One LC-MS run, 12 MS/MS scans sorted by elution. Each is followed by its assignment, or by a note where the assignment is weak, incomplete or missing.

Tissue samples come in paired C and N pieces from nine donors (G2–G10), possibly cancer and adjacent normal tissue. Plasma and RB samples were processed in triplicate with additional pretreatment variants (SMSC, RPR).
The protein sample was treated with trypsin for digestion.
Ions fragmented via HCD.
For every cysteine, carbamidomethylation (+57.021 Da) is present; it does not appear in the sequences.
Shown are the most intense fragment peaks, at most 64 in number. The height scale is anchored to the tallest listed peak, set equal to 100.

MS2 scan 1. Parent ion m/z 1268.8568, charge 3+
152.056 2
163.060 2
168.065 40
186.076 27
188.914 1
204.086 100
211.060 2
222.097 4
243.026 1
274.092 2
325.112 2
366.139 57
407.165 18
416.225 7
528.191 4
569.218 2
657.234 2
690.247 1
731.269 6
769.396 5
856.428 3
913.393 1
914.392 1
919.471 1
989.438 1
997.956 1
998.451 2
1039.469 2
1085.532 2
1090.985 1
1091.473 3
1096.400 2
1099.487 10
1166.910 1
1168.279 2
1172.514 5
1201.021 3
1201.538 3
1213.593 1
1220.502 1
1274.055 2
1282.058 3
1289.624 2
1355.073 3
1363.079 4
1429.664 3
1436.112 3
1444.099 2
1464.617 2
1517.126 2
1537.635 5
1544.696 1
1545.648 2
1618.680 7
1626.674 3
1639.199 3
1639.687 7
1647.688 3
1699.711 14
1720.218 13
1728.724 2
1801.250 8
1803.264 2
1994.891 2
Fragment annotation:
- 168.065: HexNAc-2H2O
- 186.076: HexNAc-H2O
- 204.086: HexNAc
- 366.139: HexHexNAc
- 416.225: y4
- 528.191: Hex2HexNAc
- 769.396: y7
- 856.428: y8
- 997.956: Y0++
- 998.451: Y0++ isotope
- 1085.532: y10
- 1099.487: Y1++
- 1172.514: Y1+Fuc++
- 1201.021: Y2++
- 1213.593: y11
- 1274.055: Y2+Fuc++
- 1282.058: Y3++
- 1363.079: Y4++
- 1429.664: y13
- 1444.099: Y5++
- 1544.696: y14
- 1994.891: Y0
Sequence: AQHN[Glycan:HexNAc5Hex4Fuc1]DSEQTQSPQQPGSR (fairly confident, 90%)

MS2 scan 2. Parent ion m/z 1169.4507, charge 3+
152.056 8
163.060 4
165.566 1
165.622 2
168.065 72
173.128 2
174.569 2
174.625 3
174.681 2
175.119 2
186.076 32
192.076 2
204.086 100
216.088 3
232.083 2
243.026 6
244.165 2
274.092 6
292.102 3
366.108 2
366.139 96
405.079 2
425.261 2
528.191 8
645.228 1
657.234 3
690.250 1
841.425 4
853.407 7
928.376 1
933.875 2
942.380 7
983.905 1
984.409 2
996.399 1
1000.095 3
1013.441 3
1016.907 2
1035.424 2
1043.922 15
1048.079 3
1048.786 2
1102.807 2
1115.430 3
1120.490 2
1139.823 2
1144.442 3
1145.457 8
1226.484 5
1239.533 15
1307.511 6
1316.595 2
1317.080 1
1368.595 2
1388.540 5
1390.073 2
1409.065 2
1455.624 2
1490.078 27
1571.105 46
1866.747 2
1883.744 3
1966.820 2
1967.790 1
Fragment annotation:
- 168.065: HexNAc-2H2O
- 175.119: y1
- 186.076: HexNAc-H2O
- 204.086: HexNAc
- 366.139: HexHexNAc
- 425.261: y3
- 528.191: Hex2HexNAc
- 645.228: b6
- 853.407: y7
- 942.380: Y0++
- 1013.441: y8
- 1043.922: Y1++
- 1145.457: Y2++
- 1226.484: Y3++
- 1239.533: y10
- 1307.511: Y4++
- 1388.540: Y5++
- 1883.744: Y0
Sequence: GPNCSEPECPGNCHLR with an N-glycan of about 1623 Da, composition not settled (fairly confident, 90%)

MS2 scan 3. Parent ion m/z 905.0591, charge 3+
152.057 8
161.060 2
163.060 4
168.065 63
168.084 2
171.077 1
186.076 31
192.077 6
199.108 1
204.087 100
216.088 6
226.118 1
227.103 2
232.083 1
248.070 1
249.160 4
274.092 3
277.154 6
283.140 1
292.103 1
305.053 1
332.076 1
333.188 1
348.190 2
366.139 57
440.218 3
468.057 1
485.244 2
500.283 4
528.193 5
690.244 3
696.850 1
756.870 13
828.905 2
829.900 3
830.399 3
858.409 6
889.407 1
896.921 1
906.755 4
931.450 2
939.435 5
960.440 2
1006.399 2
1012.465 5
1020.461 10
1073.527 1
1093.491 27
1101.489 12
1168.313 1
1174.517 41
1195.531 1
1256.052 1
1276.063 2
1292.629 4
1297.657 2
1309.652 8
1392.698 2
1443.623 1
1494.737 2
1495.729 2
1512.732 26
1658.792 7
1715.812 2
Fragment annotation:
- 168.065: HexNAc-2H2O
- 186.076: HexNAc-H2O
- 204.087: HexNAc
- 249.160: a2
- 277.154: b2
- 348.190: y3
- 366.139: HexHexNAc
- 440.218: b3
- 485.244: y4
- 528.193: Hex2HexNAc
- 756.870: Y1++
- 829.900: Y1+Fuc++
- 830.399: Y1+Fuc++ isotope
- 858.409: Y2++
- 931.450: Y2+Fuc++
- 939.435: Y3++
- 1020.461: Y4++
- 1101.489: Y5++
- 1309.652: Y0
- 1512.732: Y1
- 1658.792: Y1+Fuc
- 1715.812: Y2
Sequence: YLYLASNHSNK, glycosylated (about 1404 Da of glycan, composition uncertain) (fairly confident, 90%)

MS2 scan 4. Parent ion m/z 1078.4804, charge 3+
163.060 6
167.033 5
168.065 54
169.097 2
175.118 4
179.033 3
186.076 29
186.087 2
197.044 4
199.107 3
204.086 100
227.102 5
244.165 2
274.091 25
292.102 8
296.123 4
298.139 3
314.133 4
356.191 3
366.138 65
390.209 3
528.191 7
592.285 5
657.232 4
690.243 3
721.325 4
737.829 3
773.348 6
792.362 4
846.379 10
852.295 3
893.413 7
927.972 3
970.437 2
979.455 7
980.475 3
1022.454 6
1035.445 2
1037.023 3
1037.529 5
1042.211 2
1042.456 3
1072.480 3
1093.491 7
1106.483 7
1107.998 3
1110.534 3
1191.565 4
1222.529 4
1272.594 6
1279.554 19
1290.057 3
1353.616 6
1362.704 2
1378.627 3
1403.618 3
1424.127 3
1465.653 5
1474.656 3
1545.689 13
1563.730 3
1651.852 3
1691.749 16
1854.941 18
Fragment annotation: none
Sequence: unidentified

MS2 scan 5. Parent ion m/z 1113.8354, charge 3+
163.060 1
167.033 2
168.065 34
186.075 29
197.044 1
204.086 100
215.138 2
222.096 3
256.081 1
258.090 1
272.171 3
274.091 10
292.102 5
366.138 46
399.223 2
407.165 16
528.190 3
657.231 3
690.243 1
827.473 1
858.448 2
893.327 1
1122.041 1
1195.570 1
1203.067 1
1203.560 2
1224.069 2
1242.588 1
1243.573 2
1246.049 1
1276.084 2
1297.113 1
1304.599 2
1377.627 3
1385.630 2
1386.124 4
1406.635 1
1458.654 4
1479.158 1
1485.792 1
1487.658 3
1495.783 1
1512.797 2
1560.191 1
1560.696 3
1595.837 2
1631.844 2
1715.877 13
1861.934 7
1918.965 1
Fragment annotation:
- 168.065: HexNAc-2H2O
- 186.075: HexNAc-H2O
- 204.086: HexNAc
- 215.138: b2
- 272.171: y2
- 366.138: HexHexNAc
- 528.190: Hex2HexNAc
- 827.473: y8
- 858.448: Y1++
- 1122.041: Y4++
- 1203.067: Y5++
- 1203.560: Y5++ isotope
- 1512.797: Y0
- 1715.877: Y1
- 1918.965: Y2
Sequence: ITDIENGSLANIPR, glycosylated (about 1826 Da of glycan, composition uncertain), taking the precursor as the M+1 isotope peak (fairly confident, 90%)

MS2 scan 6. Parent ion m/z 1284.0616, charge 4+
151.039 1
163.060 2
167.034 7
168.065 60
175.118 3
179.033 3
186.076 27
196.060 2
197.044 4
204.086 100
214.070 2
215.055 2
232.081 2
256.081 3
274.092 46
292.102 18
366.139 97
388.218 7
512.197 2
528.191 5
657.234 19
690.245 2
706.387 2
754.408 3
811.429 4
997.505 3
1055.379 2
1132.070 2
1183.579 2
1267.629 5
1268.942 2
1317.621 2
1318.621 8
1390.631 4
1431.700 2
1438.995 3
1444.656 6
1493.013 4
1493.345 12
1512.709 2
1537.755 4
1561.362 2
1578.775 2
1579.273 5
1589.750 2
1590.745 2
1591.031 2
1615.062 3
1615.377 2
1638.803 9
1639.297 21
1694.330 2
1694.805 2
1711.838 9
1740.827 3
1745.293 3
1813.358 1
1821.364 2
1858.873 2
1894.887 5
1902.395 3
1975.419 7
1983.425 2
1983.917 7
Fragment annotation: none
Sequence: none found

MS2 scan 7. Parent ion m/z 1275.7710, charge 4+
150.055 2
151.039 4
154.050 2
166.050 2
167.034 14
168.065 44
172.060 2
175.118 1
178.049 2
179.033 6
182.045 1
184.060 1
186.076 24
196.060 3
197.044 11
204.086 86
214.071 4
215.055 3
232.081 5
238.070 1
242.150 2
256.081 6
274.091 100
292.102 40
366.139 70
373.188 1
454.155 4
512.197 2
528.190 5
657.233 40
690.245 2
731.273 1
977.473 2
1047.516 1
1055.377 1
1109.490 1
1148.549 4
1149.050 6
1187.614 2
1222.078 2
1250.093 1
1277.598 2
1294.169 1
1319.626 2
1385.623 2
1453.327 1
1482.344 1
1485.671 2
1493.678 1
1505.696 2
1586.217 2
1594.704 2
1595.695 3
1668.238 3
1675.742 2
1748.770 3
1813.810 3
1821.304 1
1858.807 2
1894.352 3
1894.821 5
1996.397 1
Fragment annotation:
- 168.065: HexNAc-2H2O
- 175.118: y1
- 186.076: HexNAc-H2O
- 204.086: HexNAc
- 242.150: b2
- 274.091: NeuAc-H2O
- 292.102: NeuAc
- 366.139: HexHexNAc
- 373.188: b3
- 512.197: HexHexNAcFuc
- 528.190: Hex2HexNAc
- 657.233: HexHexNAcNeuAc
- 977.473: b9
- 1148.549: Y1++
- 1149.050: Y1++ isotope
- 1187.614: b11
- 1250.093: Y2++
Sequence: IQMLSFAGEPLPQN[Glycan:HexNAc5Hex6Fuc1NeuAc3]SSM[Oxidation]AR (fairly confident, 90%)

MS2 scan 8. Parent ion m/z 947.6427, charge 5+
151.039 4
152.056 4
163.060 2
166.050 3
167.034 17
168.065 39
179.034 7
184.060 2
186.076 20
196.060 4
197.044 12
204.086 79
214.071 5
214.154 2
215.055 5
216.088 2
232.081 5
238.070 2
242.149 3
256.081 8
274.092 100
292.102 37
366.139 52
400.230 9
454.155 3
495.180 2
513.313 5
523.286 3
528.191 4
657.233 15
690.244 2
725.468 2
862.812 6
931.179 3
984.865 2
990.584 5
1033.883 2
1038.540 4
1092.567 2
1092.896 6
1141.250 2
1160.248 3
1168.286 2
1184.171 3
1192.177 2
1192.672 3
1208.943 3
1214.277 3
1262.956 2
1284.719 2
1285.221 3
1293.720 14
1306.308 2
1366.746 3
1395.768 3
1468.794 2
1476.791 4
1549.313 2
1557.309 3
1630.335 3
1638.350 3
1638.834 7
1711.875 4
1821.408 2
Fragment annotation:
- 168.065: HexNAc-2H2O
- 186.076: HexNAc-H2O
- 204.086: HexNAc
- 214.154: a2
- 242.149: b2
- 274.092: NeuAc-H2O
- 292.102: NeuAc
- 366.139: HexHexNAc
- 400.230: y4
- 513.313: y5
- 523.286: b5-NH3
- 528.191: Hex2HexNAc
- 657.233: HexHexNAcNeuAc
- 725.468: y7
- 862.812: Y1+++
- 990.584: y10
- 1038.540: Y4+++
- 1092.567: Y5+++
- 1092.896: Y5+++ isotope
- 1192.177: Y0++
- 1192.672: Y0++ isotope
- 1293.720: Y1++
- 1366.746: Y1+Fuc++
- 1557.309: Y4++
- 1638.350: Y5++
Sequence: QLINALQIN[Glycan:HexNAc4Hex5Fuc1NeuAc2]NTAVGHALVLPAGR (fairly confident, 90%)

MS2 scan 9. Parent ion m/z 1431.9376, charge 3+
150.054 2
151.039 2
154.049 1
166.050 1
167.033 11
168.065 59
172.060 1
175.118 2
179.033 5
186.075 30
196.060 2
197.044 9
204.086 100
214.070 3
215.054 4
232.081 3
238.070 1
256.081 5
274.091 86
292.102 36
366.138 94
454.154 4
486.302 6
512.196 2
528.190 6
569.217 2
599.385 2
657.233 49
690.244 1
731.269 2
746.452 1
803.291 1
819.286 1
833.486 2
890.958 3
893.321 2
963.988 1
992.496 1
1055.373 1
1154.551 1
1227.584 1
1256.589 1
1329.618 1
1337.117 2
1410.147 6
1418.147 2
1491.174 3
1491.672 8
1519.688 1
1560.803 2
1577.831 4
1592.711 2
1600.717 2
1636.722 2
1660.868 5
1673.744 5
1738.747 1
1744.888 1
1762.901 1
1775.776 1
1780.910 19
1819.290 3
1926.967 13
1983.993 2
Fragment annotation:
- 168.065: HexNAc-2H2O
- 175.118: y1
- 186.075: HexNAc-H2O
- 204.086: HexNAc
- 274.091: NeuAc-H2O
- 292.102: NeuAc
- 366.138: HexHexNAc
- 486.302: y4
- 512.196: HexHexNAcFuc
- 528.190: Hex2HexNAc
- 599.385: y5
- 657.233: HexHexNAcNeuAc
- 746.452: y6
- 833.486: y7
- 890.958: Y1++
- 963.988: Y1+Fuc++
- 992.496: Y2++
- 1154.551: Y4++
- 1577.831: Y0
- 1780.910: Y1
- 1926.967: Y1+Fuc
- 1983.993: Y2
Sequence: MIEN[Glycan:HexNAc5Hex6Fuc1NeuAc2]GSLSFLPTLR (fairly confident, 90%)

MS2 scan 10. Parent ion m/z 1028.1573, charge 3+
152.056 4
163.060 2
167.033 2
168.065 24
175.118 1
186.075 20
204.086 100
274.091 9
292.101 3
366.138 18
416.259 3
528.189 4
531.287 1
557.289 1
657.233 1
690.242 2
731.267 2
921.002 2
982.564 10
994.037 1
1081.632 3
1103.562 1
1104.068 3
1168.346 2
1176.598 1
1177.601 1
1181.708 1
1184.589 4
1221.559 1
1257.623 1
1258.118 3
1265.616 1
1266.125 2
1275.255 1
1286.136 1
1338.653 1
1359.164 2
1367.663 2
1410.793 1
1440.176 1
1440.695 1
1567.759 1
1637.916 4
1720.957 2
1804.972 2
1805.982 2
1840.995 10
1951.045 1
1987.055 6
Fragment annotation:
- 168.065: HexNAc-2H2O
- 175.118: y1
- 186.075: HexNAc-H2O
- 204.086: HexNAc
- 366.138: HexHexNAc
- 416.259: y3
- 528.189: Hex2HexNAc
- 531.287: y4
- 557.289: b5
- 921.002: Y1++
- 982.564: y8
- 994.037: Y1+Fuc++
- 1081.632: y9
- 1103.562: Y3++
- 1104.068: Y3++ isotope
- 1184.589: Y4++
- 1265.616: Y5++
- 1266.125: Y5++ isotope
- 1410.793: y12
- 1637.916: Y0
- 1840.995: Y1
- 1987.055: Y1+Fuc
Sequence: NLTEVVPQLLDQLR carrying about 1445 Da of N-glycan of unsettled composition (fairly confident, 90%)

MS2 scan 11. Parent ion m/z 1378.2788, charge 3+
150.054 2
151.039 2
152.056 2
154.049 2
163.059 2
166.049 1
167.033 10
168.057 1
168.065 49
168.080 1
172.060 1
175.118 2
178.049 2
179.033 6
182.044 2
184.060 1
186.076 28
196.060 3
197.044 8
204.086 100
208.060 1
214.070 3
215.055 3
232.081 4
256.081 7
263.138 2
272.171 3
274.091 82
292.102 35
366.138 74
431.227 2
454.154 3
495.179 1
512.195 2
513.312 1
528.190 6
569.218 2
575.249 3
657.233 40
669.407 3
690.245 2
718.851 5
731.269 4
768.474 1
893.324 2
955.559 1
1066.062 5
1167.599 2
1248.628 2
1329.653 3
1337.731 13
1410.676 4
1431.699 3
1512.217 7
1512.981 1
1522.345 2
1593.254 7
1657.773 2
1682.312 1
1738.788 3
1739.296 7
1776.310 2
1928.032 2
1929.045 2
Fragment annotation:
- 168.065: HexNAc-2H2O
- 175.118: y1
- 186.076: HexNAc-H2O
- 204.086: HexNAc
- 272.171: y2
- 274.091: NeuAc-H2O
- 292.102: NeuAc
- 366.138: HexHexNAc
- 513.312: y4
- 528.190: Hex2HexNAc
- 657.233: HexHexNAcNeuAc
- 669.407: y6
- 768.474: y7
- 1066.062: Y1++
- 1167.599: Y2++
- 1248.628: Y3++
- 1329.653: Y4++
- 1337.731: y12
- 1410.676: Y5++
- 1928.032: Y0
- 1929.045: Y0 isotope
Sequence: LNYSLPTGQWVGVQLPR carrying about 2205 Da of N-glycan of unsettled composition (fairly confident, 90%)

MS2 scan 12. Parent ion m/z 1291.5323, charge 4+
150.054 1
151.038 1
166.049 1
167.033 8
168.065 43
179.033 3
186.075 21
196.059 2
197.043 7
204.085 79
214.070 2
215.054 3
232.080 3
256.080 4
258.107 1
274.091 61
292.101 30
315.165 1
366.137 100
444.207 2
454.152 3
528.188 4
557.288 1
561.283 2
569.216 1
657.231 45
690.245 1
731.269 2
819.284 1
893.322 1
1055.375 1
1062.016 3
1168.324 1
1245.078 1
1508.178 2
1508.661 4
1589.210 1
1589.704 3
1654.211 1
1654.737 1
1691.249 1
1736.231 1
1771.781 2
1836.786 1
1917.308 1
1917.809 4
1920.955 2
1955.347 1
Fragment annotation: none
Sequence: not identified